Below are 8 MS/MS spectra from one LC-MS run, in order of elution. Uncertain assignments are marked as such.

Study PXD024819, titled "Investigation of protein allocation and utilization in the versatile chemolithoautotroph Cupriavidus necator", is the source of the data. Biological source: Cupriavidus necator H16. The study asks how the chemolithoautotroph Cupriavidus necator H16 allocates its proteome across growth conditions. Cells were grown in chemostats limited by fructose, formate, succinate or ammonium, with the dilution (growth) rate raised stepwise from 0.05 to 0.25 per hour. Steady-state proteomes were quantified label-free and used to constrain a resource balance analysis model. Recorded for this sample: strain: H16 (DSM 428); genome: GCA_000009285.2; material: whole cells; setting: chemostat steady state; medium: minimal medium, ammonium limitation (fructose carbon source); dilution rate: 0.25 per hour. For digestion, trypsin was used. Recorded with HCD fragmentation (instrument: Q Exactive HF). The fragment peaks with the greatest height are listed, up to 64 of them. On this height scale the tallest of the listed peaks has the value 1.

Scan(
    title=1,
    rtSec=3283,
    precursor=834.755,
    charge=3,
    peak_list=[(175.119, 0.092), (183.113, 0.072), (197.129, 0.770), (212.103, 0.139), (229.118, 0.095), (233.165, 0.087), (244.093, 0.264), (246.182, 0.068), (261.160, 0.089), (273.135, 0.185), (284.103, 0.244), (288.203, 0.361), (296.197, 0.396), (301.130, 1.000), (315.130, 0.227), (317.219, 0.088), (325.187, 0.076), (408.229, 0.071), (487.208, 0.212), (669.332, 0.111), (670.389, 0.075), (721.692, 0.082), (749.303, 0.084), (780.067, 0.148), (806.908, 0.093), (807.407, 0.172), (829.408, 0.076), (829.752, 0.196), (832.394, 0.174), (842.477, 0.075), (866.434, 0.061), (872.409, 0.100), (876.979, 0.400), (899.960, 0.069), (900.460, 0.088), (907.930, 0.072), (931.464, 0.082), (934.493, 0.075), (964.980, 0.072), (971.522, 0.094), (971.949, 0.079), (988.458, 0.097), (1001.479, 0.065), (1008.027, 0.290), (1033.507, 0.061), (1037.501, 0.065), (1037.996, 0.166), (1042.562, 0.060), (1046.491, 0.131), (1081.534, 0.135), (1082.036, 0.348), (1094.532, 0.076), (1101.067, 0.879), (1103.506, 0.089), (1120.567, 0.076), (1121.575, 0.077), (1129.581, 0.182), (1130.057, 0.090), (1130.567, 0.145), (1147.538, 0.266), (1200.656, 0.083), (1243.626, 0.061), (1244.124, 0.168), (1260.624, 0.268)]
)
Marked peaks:
m/z 246.182: y2 +VK
m/z 317.219: y3 +A
m/z 1200.656: y11
m/z 876.979: y16^2
m/z 934.493: y17^2 +D
m/z 1008.027: y18^2 +F
m/z 1101.067: y19^2 +W
m/z 780.067: y20^3 +H
m/z 301.130: b2 +YH
m/z 487.208: b3 +W
m/z 749.303: b5 +FD
m/z 872.409: b14^2
m/z 907.930: b15^2 +A
m/z 273.135: a2
Interpretation: YHWFDIRPADEELAAQLEAVK as its M+1 isotope - 99%
Modifications: none | Formula: C115H169N29O34 | Measured neutral mass: 2501.243 Da (M+1 peak)

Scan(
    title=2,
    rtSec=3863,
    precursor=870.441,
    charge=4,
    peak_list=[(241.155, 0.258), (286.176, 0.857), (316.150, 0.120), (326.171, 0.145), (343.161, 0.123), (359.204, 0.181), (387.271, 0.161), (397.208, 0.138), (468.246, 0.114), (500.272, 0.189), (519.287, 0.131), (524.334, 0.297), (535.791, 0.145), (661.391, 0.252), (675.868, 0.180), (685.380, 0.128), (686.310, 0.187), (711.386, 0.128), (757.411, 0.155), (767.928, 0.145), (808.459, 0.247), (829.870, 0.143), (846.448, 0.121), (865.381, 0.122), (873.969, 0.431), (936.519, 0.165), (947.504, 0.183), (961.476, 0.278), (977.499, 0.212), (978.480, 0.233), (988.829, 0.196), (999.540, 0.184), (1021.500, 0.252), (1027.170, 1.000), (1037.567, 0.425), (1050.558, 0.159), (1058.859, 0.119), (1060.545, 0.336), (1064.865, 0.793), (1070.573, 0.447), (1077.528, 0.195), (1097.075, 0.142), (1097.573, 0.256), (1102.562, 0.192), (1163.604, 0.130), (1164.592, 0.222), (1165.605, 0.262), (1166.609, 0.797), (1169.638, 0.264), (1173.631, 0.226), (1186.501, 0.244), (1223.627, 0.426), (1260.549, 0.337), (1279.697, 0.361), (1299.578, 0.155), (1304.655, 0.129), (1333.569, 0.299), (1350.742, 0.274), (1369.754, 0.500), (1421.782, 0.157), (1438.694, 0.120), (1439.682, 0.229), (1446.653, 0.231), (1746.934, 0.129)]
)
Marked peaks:
m/z 387.271: y3 +LVR
m/z 524.334: y4 +H
m/z 661.391: y5 +H
m/z 808.459: y6 +F
m/z 936.519: y7 +Q
m/z 1037.567: y8 +T
m/z 519.287: y8^2
m/z 1166.609: y9 +E
m/z 1279.697: y10 +I
m/z 1350.742: y11 +A
m/z 675.868: y11^2
m/z 711.386: y12^2 +A
m/z 767.928: y13^2 +L
m/z 1746.934: y15 +PD
m/z 873.969: y15^2
m/z 947.504: y16^2 +F
m/z 1097.075: y19^2 +ADI
m/z 1165.605: y20^2 +H
m/z 1304.655: y22^2 +YD
m/z 988.829: y25^3 +NLE
m/z 1027.170: y26^3 +N[+0.9840]
m/z 1064.865: y27^3 +L
m/z 1102.562: y28^3 +I
m/z 286.176: b3 +TAI
m/z 326.171: PDL internal
m/z 343.161: LN[+0.9840]N internal
m/z 397.208: PDLA internal
m/z 468.246: PDLAA internal
m/z 1097.573: y19^2 13C
Interpretation: TAILN[+0.9840]NLEYDHADIFPDLAAIETQFHHLVR as its M+1 isotope - 50%; TAILNN[+0.9840]LEYDHADIFPDLAAIETQFHHLVR as its M+1 isotope - 40%
Measured neutral mass: 3477.735 Da (M+1 peak)

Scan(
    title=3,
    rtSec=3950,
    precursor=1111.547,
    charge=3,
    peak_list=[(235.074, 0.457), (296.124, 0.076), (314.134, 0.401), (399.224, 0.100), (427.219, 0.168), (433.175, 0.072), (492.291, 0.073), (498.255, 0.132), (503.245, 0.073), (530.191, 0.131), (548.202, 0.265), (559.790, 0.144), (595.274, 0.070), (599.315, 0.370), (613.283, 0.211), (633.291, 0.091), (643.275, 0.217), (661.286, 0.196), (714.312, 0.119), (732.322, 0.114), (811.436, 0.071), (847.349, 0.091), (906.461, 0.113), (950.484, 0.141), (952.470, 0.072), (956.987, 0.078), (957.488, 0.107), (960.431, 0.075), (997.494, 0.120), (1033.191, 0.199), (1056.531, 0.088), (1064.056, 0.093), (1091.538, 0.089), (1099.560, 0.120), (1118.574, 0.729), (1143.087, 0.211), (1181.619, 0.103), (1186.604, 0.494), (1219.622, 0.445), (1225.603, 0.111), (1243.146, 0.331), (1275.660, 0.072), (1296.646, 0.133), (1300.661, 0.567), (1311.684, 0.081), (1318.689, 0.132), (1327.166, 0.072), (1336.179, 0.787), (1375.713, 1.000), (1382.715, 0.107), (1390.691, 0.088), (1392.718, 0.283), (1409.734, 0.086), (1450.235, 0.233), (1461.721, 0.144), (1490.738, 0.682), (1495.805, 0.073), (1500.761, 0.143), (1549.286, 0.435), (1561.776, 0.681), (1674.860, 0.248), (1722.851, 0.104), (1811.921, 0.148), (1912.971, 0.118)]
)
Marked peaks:
m/z 492.291: y4
m/z 950.484: y8
m/z 1118.574: y10 +PA
m/z 559.790: y10^2
m/z 1219.622: y11 +T
m/z 1318.689: y12 +V
m/z 1375.713: y13 +G
m/z 1490.738: y14 +N[+0.9840]
m/z 1561.776: y15 +A
m/z 1674.860: y16 +L
m/z 1811.921: y17 +H
m/z 906.461: y17^2
m/z 1912.971: y18 +T
m/z 956.987: y18^2
m/z 1064.056: y20^2 +TL
m/z 1143.087: y22^2 +SA
m/z 1186.604: y23^2 +S
m/z 1243.146: y24^2 +L
m/z 1300.661: y25^2 +D
m/z 1336.179: y26^2 +A
m/z 1392.718: y27^2 +L
m/z 1450.235: y28^2 +D
m/z 1500.761: y29^2 +T
m/z 1549.286: y30^2 +P
m/z 1033.191: y30^3
m/z 235.074: b2 +M[+15.9949]S
m/z 433.175: b4 +PT
m/z 548.202: b5 +D
m/z 661.286: b6 +L
m/z 732.322: b7 +A
m/z 847.349: b8 +D
m/z 960.431: b9 +L
m/z 1327.166: y26-18^2
m/z 530.191: b5-18
m/z 643.275: b6-18
m/z 714.312: b7-18
m/z 633.291: a6
m/z 296.124: PTD-18 internal
m/z 314.134: PTD internal
m/z 427.219: PTDL internal
m/z 498.255: PTDLA internal
m/z 613.283: PTDLAD internal
m/z 957.488: y18^2 13C
Interpretation: M[+15.9949]SPTDLADLSSATLTHLAN[+0.9840]GVTPAGNWTGLFR as its M+1 isotope - 90%
Modifications: oxidation on M1 and deamidation on N19 | Formula: C145H227N39O49S | Measured neutral mass: 3331.619 Da (M+1 peak)

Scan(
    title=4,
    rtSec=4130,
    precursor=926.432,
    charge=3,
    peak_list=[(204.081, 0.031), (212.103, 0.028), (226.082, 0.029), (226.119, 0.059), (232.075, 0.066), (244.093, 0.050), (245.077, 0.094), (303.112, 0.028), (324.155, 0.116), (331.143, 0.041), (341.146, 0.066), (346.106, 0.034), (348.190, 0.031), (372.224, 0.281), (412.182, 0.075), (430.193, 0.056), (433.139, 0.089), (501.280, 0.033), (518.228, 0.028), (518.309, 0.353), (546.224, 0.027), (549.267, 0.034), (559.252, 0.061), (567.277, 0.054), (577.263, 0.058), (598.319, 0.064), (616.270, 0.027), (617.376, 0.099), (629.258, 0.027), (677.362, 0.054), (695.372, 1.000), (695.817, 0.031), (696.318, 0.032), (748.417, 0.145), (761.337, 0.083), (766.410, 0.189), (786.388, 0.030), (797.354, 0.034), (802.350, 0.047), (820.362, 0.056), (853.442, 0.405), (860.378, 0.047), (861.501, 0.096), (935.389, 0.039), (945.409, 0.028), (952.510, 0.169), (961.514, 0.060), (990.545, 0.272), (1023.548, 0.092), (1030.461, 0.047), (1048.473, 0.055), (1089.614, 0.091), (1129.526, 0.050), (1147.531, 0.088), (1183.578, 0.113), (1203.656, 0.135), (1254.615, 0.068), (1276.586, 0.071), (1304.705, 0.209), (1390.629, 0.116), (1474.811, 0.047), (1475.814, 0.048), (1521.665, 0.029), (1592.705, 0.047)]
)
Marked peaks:
m/z 372.224: y3 +PQK
m/z 598.319: y5 +PE
m/z 695.372: y6 +P
m/z 348.190: y6^2
m/z 766.410: y7 +A
m/z 853.442: y8 +S
m/z 952.510: y9 +V
m/z 1023.548: y10 +A
m/z 1183.578: y11 +C[+57.0215]
m/z 1254.615: y12 +A
m/z 430.193: b5
m/z 577.263: b6 +F
m/z 820.362: b8 +GW
m/z 935.389: b9 +D
m/z 1048.473: b10 +L
m/z 1276.586: b12 +VE
m/z 1390.629: b13 +N
m/z 1521.665: b14 +M
m/z 1592.705: b15 +A
m/z 677.362: y6-18
m/z 341.146: b4-18
m/z 412.182: b5-18
m/z 559.252: b6-18
m/z 616.270: b7-18
m/z 802.350: b8-18
m/z 1030.461: b10-18
m/z 1129.526: b11-18
m/z 549.267: a6
m/z 204.081: AC[+57.0215]-28 internal
m/z 226.082: EN-18 internal
m/z 226.119: PQ internal
m/z 232.075: AC[+57.0215] internal
m/z 244.093: EN internal
m/z 303.112: AC[+57.0215]A internal
m/z 324.155: PPE internal
m/z 331.143: C[+57.0215]AV internal
Interpretation: EGTAAFGWDLVENMAC[+57.0215]AVSAPPEPQK as its M+2 isotope - 99%
Modifications: carbamidomethylation on C16 | Formula: C121H183N31O40S2 | Measured neutral mass: 2776.274 Da (M+2 peak)

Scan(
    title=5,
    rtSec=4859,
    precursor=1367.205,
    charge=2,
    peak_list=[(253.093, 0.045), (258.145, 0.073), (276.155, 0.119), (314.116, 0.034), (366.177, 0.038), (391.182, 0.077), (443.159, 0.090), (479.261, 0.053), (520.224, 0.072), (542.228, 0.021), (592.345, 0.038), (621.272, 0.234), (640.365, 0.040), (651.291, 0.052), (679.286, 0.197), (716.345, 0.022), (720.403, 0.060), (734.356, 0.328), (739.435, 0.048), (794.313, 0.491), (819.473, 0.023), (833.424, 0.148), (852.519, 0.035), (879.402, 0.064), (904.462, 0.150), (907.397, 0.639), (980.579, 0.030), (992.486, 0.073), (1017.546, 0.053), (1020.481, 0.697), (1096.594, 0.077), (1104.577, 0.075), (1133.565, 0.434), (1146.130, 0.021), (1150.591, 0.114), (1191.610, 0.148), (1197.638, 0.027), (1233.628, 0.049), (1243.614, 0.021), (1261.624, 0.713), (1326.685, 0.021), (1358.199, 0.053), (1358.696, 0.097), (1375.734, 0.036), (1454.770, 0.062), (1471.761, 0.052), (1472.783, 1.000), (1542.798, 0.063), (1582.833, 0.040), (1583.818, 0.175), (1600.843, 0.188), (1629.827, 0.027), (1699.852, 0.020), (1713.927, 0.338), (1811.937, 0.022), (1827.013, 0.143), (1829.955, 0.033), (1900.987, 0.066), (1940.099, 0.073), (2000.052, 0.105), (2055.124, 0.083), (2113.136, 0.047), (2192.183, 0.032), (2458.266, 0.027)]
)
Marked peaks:
m/z 276.155: y2 +EK
m/z 391.182: y3 +D
m/z 520.224: y4 +E
m/z 621.272: y5 +T
m/z 734.356: y6 +L
m/z 833.424: y7 +V
m/z 904.462: y8 +A
m/z 1017.546: y9 +L
m/z 1104.577: y10 +S
m/z 1191.610: y11 +S
m/z 1375.734: y13 +LA
m/z 1472.783: y14 +P
m/z 1600.843: y15 +Q
m/z 1713.927: y16 +L
m/z 1827.013: y17 +I
m/z 1940.099: y18 +L
m/z 2055.124: y19 +D
m/z 2192.183: y20 +H
m/z 1096.594: y20^2
m/z 1146.130: y21^2 +V
m/z 314.116: b3 +C[+39.9949]GL
m/z 443.159: b4 +E
m/z 542.228: b5 +V
m/z 679.286: b6 +H
m/z 794.313: b7 +D
m/z 907.397: b8 +L
m/z 1020.481: b9 +I
m/z 1133.565: b10 +L
m/z 1261.624: b11 +Q
m/z 1471.761: b13 +PL
m/z 1542.798: b14 +A
m/z 1629.827: b15 +S
m/z 1829.955: b17 +SL
m/z 1900.987: b18 +A
m/z 2000.052: b19 +V
m/z 2113.136: b20 +L
m/z 2458.266: b23 +TED
m/z 258.145: y2-18
m/z 716.345: y6-18
m/z 1454.770: y14-18
m/z 1582.833: y15-18
m/z 1583.818: y15-17
m/z 1243.614: b11-18
m/z 1811.937: b17-18
m/z 651.291: a6
m/z 879.402: a8
m/z 992.486: a9
m/z 1233.628: a11
m/z 1358.199: parent-18^2
m/z 253.093: HD internal
m/z 366.177: EVH internal
m/z 479.261: LEVH internal
m/z 1358.696: parent-18^2 13C
Interpretation: C[+39.9949]GLEVHDLILQPLASSLAVLTEDEK - 70%; anything else - 30%
Measured neutral mass: 2732.395 Da

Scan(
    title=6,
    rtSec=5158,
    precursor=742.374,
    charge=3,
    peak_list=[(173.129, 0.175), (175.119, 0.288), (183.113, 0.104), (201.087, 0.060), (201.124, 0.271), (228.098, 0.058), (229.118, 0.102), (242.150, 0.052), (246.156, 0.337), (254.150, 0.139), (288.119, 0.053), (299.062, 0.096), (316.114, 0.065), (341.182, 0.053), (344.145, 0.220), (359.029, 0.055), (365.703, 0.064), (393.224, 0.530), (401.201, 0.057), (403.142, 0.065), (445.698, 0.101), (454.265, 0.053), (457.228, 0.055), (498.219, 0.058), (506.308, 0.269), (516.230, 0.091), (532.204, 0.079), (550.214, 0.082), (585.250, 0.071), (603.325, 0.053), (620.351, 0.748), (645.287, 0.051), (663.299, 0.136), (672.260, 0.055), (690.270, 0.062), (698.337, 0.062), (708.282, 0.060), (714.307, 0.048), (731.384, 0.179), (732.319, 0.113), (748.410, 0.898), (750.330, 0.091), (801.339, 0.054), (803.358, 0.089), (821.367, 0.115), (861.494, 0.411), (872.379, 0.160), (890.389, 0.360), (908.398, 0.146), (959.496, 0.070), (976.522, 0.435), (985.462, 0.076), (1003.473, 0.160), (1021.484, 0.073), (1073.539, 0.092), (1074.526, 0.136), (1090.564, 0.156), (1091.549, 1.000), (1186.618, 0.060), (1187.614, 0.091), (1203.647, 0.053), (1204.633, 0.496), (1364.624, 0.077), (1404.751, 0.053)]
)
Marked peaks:
m/z 175.119: y1 +R
m/z 246.156: y2 +A
m/z 393.224: y3 +F
m/z 506.308: y4 +L
m/z 620.351: y5 +N
m/z 748.410: y6 +Q
m/z 861.494: y7 +L
m/z 976.522: y8 +D
m/z 1091.549: y9 +N[+0.9840]
m/z 1204.633: y10 +L
m/z 1404.751: y12 +SI
m/z 201.124: b2 +LS
m/z 401.201: b4 +AE
m/z 516.230: b5 +D
m/z 663.299: b6 +F
m/z 750.330: b7 +S
m/z 821.367: b8 +A
m/z 908.398: b9 +S
m/z 1021.484: b10 +I
m/z 1364.624: b13 +LN[+0.9840]D
m/z 603.325: y5-17
m/z 731.384: y6-17
m/z 959.496: y8-17
m/z 1073.539: y9-18
m/z 1074.526: y9-17
m/z 1186.618: y10-18
m/z 1187.614: y10-17
m/z 183.113: b2-18
m/z 254.150: b3-18
m/z 498.219: b5-18
m/z 645.287: b6-18
m/z 732.319: b7-18
m/z 803.358: b8-18
m/z 890.389: b9-18
m/z 1003.473: b10-18
m/z 173.129: a2
m/z 201.087: AE internal
m/z 229.118: LN[+0.9840] internal
m/z 242.150: LQ internal
m/z 288.119: SAE internal
m/z 316.114: AED internal
m/z 344.145: LN[+0.9840]D internal
m/z 457.228: ILN[+0.9840]D internal
Interpretation: LSAEDFSASILN[+0.9840]DLQNLFAR - 99%
Modifications: deamidation on N12 | Formula: C98H153N25O34 | Measured neutral mass: 2224.100 Da

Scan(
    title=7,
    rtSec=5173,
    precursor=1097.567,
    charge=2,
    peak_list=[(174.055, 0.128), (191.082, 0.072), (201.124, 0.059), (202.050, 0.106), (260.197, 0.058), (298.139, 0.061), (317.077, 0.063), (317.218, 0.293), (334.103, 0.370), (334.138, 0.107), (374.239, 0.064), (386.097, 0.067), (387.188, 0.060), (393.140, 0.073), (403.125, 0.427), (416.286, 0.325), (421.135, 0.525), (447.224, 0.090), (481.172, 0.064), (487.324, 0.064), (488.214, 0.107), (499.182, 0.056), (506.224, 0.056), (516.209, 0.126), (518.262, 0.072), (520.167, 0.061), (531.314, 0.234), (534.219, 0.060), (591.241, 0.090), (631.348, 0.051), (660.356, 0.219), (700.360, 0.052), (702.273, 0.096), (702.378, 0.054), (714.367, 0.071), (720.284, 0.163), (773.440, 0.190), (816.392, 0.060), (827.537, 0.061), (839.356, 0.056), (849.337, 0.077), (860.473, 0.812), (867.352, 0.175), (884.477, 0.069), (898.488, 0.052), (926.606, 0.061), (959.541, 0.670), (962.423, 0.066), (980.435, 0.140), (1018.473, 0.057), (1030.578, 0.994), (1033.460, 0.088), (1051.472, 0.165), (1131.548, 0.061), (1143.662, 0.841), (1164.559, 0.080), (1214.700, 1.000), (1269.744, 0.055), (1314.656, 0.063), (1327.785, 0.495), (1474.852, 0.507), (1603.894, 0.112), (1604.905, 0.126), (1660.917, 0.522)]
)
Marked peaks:
m/z 260.197: y2 +IK
m/z 317.218: y3 +G
m/z 416.286: y4 +V
m/z 531.314: y5 +D
m/z 660.356: y6 +E
m/z 773.440: y7 +L
m/z 860.473: y8 +S
m/z 959.541: y9 +V
m/z 1030.578: y10 +A
m/z 1143.662: y11 +L
m/z 1214.700: y12 +A
m/z 1327.785: y13 +L
m/z 1474.852: y14 +F
m/z 1603.894: y15 +E
m/z 1660.917: y16 +G
m/z 334.103: b2 +W[+31.9898]D
m/z 421.135: b3 +S
m/z 534.219: b4 +L
m/z 591.241: b5 +G
m/z 720.284: b6 +E
m/z 867.352: b7 +F
m/z 980.435: b8 +L
m/z 1051.472: b9 +A
m/z 1164.559: b10 +L
m/z 403.125: b3-18
m/z 516.209: b4-18
m/z 702.273: b6-18
m/z 849.337: b7-18
m/z 962.423: b8-18
m/z 1033.460: b9-18
m/z 191.082: a1
m/z 393.140: a3
m/z 506.224: a4
m/z 839.356: a7
m/z 201.124: SL internal
m/z 334.138: GEF internal
m/z 387.188: SLGE internal
m/z 447.224: LGEF internal
m/z 1604.905: y15 13C
Interpretation: W[+31.9898]DSLGEFLALAVSLEDVGIK - 90%
Modifications: dioxidation on W1 | Formula: C100H156N22O33 | Measured neutral mass: 2193.119 Da

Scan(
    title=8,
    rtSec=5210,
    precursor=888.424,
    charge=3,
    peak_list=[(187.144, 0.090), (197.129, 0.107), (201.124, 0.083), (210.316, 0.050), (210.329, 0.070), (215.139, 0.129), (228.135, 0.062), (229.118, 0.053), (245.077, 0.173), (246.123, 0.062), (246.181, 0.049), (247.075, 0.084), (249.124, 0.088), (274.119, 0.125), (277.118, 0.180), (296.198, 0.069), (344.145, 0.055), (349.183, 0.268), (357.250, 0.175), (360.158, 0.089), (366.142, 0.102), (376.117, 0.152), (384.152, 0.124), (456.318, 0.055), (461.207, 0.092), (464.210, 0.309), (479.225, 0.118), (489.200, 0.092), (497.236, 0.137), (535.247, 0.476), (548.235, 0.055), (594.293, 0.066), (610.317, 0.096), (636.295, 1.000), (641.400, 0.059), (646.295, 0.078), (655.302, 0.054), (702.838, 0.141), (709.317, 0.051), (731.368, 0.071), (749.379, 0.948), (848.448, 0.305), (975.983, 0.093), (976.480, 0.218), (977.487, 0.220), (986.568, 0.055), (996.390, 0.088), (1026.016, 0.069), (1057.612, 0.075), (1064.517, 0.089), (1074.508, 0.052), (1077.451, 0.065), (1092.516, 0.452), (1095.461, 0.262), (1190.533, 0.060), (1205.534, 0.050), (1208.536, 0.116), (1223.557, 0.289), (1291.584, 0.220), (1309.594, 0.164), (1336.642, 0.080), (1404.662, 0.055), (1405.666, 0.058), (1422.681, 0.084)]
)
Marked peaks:
m/z 349.183: y3 +SSR
m/z 464.210: y4 +D
m/z 535.247: y5 +A
m/z 636.295: y6 +T
m/z 749.379: y7 +L
m/z 848.448: y8 +V
m/z 977.487: y9 +E
m/z 1092.516: y10 +D
m/z 277.118: b2 +FE
m/z 594.293: b5 +FGL
m/z 709.317: b6 +D
m/z 996.390: b9 +DN[+0.9840]G
m/z 1095.461: b10 +V
m/z 1309.594: b12 +LT
m/z 1422.681: b13 +L
m/z 731.368: y7-18
m/z 1074.508: y10-18
m/z 1077.451: b10-18
m/z 1190.533: b11-18
m/z 1291.584: b12-18
m/z 1404.662: b13-18
m/z 249.124: a2
m/z 187.144: LT-28 internal
m/z 197.129: LT-18 internal
m/z 201.124: LD-28 internal
m/z 215.139: LT internal
m/z 229.118: LD internal
m/z 245.077: DE internal
m/z 344.145: LDD internal
m/z 1405.666: b13-18 13C
Interpretation: FEFGLDDN[+0.9840]GVLTLM[+15.9949]DEVLTADSSR as its M+2 isotope - 90%
Modifications: deamidation on N8 and oxidation on M14 | Formula: C114H177N27O44S | Measured neutral mass: 2662.250 Da (M+2 peak)